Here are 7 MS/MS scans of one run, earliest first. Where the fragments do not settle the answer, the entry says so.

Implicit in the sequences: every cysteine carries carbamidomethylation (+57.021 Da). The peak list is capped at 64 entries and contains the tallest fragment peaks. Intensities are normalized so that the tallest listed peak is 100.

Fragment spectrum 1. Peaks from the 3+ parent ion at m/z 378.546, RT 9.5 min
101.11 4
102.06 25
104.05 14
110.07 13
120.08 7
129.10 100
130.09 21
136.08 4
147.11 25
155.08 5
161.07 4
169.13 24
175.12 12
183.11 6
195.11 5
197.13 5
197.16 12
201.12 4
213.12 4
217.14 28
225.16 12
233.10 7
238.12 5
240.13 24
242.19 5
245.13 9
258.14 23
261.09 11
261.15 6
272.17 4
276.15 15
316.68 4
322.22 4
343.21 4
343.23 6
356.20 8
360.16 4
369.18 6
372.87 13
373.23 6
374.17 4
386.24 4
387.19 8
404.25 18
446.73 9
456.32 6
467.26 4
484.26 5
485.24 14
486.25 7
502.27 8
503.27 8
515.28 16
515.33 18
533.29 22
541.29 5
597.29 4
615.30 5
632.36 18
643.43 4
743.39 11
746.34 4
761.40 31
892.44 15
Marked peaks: 129.10 (y1-H2O), 761.40 (y6), 217.14 (internal LM-CO), 147.11 (y1), 102.06 (imm(E)), 258.14 (y2-H2O), 533.29 (y4), 130.09 (y1-NH3), 404.25 (y3), 632.36 (y5), 515.28 (y4-H2O), 892.44 (y7), 276.15 (y2), 485.24 (b4-NH3), 104.05 (imm(M)), 372.87 (precursor-NH3+++), 225.16 (b2-NH3), 743.39 (y6-H2O), 261.09 (internal ME), 245.13 (internal LM), 446.73 (y7++), 503.27 (y8++), 356.20 (b3-NH3), 502.27 (b4), 387.19 (internal EKE), 233.10 (internal ME-CO), 486.25 (internal EVEK), 369.18 (internal EKE-H2O), 373.23 (b3), 484.26 (b4-H2O), 242.19 (b2), 316.68 (y5++), 386.24 (y3-H2O), 374.17 (internal LME), 101.11 (a1), 360.16 (internal MEV)
Sequence: KLMEVEKEK
Posterior probability: 99%
Modified residues: none
From protein: Nucleoprotein TPR (TPR, P12270)

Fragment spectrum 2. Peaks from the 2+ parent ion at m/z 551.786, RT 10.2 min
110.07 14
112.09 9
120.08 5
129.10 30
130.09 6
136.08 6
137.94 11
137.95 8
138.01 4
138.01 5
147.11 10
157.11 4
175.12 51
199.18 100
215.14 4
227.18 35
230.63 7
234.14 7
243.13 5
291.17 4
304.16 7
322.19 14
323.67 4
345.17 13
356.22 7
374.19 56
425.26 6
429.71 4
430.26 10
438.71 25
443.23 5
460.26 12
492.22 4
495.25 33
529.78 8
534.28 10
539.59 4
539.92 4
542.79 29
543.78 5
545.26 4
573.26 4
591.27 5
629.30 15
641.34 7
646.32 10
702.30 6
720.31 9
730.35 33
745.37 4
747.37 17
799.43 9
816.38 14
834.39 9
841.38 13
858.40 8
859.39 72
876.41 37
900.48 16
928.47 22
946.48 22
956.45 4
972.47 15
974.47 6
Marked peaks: 495.25 (y4), 129.10 (y1-H2O), 110.07 (imm(H)), 147.11 (y1), 234.14 (y2), 130.09 (y1-NH3), 974.47 (y8), 120.08 (imm(F)), 956.45 (b8)
Sequence: KDNHLNFSK
Posterior probability: 90%
Modified residues: none
From protein: Intersectin-2 (ITSN2, Q9NZM3)

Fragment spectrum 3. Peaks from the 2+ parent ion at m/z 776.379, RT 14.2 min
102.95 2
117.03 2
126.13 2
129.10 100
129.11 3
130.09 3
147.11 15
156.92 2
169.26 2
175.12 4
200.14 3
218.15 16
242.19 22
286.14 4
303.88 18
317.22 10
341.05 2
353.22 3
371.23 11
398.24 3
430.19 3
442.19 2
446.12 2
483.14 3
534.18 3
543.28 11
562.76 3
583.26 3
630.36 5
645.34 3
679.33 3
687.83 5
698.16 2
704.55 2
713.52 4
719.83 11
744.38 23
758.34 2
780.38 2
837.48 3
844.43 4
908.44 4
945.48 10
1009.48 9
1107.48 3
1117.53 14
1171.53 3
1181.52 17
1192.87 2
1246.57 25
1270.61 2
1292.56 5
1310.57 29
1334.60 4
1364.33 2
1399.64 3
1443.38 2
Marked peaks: 129.10 (y1-H2O), 1310.57 (y12), 1246.57 (y12-CH4SO), 744.38 (precursor-CH4SO++), 242.19 (b2), 1181.52 (y11), 218.15 (y2), 147.11 (y1), 1117.53 (y11-CH4SO), 371.23 (b3), 543.28 (b5), 719.83 (y13++), 945.48 (y9-CH4SO), 317.22 (y3), 1009.48 (y9), 630.36 (y6), 687.83 (y13-CH4SO++), 1292.56 (y12-H2O), 844.43 (y8-CH4SO), 1334.60 (b12), 908.44 (y8), 1107.48 (b10), 430.19 (internal KEGD), 353.22 (b3-H2O), 200.14 (y2-H2O), 130.09 (y1-NH3), 1171.53 (b11-CH4SO), 562.76 (y10++), 1270.61 (b12-CH4SO), 758.34 (b7-NH3)
Sequence: LKEGDTMM(ox)GQQVAK
Posterior probability: 70%
Could also be: LKEGDTM(ox)MGQQVAK (30%)
From protein: Prostaglandin reductase 1 (PTGR1, Q14914)

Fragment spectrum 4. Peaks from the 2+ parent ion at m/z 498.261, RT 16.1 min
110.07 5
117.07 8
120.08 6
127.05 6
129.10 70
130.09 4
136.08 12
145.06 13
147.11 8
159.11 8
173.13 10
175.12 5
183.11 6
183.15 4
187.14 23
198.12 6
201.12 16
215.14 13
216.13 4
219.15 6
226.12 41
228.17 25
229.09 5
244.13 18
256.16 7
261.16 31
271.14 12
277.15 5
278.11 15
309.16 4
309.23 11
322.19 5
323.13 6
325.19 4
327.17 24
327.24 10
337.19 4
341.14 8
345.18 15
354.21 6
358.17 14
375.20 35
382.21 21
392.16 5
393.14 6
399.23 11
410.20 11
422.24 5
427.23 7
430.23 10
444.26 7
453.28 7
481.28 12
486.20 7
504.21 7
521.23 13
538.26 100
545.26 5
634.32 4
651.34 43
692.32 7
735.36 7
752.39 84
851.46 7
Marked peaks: 538.26 (y4), 752.39 (y6), 129.10 (y1-H2O), 651.34 (y5), 226.12 (b3-H2O), 375.20 (y3), 261.16 (y2), 327.17 (b4-H2O), 187.14 (internal TI-CO), 244.13 (b3), 201.12 (internal VT), 345.18 (b4), 278.11 (internal YN), 358.17 (y3-NH3), 145.06 (b2), 215.14 (internal TI), 521.23 (y4-NH3), 136.08 (imm(Y)), 173.13 (internal VT-CO), 147.11 (y1), 117.07 (a2), 851.46 (y7), 735.36 (b7), 127.05 (b2-H2O), 183.11 (internal VT-H2O), 392.16 (internal YNN), 277.15 (internal IY), 229.09 (internal NN), 130.09 (y1-NH3), 634.32 (y5-NH3), 216.13 (a3)
Sequence: GSVTIYNNK
Posterior probability: 99%
Modified residues: none
From protein: ABC-type organic anion transporter ABCA8 (ABCA8, O94911)

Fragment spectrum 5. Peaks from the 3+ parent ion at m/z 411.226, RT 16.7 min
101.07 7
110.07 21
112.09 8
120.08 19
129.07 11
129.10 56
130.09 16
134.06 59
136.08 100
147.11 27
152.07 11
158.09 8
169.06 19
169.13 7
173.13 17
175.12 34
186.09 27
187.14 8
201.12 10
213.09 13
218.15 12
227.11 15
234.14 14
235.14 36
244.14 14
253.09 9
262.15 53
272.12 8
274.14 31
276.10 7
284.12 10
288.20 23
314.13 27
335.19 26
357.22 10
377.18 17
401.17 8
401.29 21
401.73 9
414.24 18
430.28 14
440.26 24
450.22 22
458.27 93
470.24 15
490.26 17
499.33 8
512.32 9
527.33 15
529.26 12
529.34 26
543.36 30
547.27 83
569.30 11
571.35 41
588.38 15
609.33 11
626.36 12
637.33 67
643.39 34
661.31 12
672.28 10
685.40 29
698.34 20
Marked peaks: 458.27 (b4), 547.27 (y5), 129.10 (y1-H2O), 571.35 (b5), 274.14 (y5++), 543.36 (a5), 685.40 (b6), 147.11 (y1), 314.13 (internal PDT), 335.19 (y3), 440.26 (b4-H2O), 450.22 (y4), 130.09 (y1-NH3), 227.11 (b2-NH3), 234.14 (y2), 430.28 (a4), 244.14 (b2), 529.26 (y5-H2O), 661.31 (y6), 357.22 (b3), 401.17 (internal PDTS), 112.09 (imm(R-NH3))
Sequence: SRITINPDTSK
Posterior probability: 99%
Modified residues: none
From protein: Immunoglobulin heavy variable 6-1 (IGHV6-1, A0A0B4J1U7)

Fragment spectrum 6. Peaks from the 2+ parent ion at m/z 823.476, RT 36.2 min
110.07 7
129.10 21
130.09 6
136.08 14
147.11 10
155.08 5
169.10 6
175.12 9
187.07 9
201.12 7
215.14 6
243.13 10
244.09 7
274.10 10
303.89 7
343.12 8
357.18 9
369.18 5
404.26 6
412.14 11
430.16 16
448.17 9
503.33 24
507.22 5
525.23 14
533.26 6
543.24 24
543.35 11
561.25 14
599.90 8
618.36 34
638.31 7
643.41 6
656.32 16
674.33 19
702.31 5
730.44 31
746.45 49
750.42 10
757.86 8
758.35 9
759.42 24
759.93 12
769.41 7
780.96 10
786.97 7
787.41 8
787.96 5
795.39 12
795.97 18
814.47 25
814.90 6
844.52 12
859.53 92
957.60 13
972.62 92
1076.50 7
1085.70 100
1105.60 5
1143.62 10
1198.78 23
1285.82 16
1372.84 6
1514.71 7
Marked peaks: 1085.70 (y9), 859.53 (y7), 972.62 (y8), 746.45 (y6), 618.36 (y5), 730.44 (y13++), 814.47 (precursor-H2O++), 543.24 (b6-H2O), 759.42 (a8), 503.33 (y4), 1198.78 (y10), 129.10 (y1-H2O), 674.33 (b7), 1285.82 (y11), 430.16 (b5-H2O), 656.32 (b7-H2O), 561.25 (b6), 543.35 (y9++), 274.10 (b3), 147.11 (y1), 1143.62 (b11), 750.42 (b14++), 448.17 (b5), 187.07 (b2), 599.90 (y10++), 343.12 (b4-H2O), 787.41 (b8), 201.12 (internal SI), 769.41 (b8-H2O), 533.26 (a6), 130.09 (y1-NH3), 1372.84 (y12), 643.41 (y11++), 404.26 (y3), 787.96 (y14++)
Sequence: ADSSSILIIKDVTRK
Posterior probability: 99%
Modified residues: none
From protein: Titin (TTN, Q8WZ42)

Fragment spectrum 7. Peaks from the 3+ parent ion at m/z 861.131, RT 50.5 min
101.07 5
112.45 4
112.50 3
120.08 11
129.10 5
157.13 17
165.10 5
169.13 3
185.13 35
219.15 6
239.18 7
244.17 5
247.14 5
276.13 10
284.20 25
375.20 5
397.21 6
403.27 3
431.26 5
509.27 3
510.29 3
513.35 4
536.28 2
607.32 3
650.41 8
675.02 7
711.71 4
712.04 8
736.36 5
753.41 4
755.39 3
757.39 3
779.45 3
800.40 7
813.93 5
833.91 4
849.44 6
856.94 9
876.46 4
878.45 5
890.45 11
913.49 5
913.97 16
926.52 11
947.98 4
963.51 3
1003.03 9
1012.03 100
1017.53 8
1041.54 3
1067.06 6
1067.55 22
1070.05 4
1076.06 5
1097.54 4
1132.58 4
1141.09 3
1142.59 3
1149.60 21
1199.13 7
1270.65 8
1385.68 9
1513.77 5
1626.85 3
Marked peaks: 1012.03 (y17++), 185.13 (b2), 284.20 (b3), 1067.55 (y18-NH3++), 1149.60 (y19++), 157.13 (a2), 913.97 (y15++), 926.52 (y7), 120.08 (imm(F)), 276.13 (internal FQ), 1385.68 (y11), 1003.03 (y17-H2O++), 650.41 (y5), 1270.65 (y10), 1199.13 (y20++), 1067.06 (y18-H2O++), 397.21 (internal PVAE), 219.15 (internal VF-CO), 247.14 (internal VF), 129.10 (y1-H2O), 1076.06 (y18++), 431.26 (b4), 244.17 (y2), 375.20 (internal VFQ), 878.45 (y14++), 101.07 (imm(Q)), 813.93 (y13++), 1513.77 (y12), 513.35 (y4), 1142.59 (y9), 1141.09 (y19-NH3++), 510.29 (internal PVAEL), 403.27 (a4), 1041.54 (y8), 963.51 (y16++), 757.39 (y12++), 779.45 (y6), 1626.85 (y13)
Sequence: ALVFQPVAELKDQTDFEHRIPK
Posterior probability: 99%
Modified residues: none
From protein: ATP-dependent 6-phosphofructokinase, muscle type (PFKM, P08237)

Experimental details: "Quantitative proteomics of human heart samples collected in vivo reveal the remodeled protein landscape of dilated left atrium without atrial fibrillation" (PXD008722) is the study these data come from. Organism(s): Homo sapiens. Conditions of this sample: material: right atrium biopsy; clinical group: mitral valve regurgitation; fraction: 2. The protease used was trypsin. These are HCD spectra acquired on Q Exactive.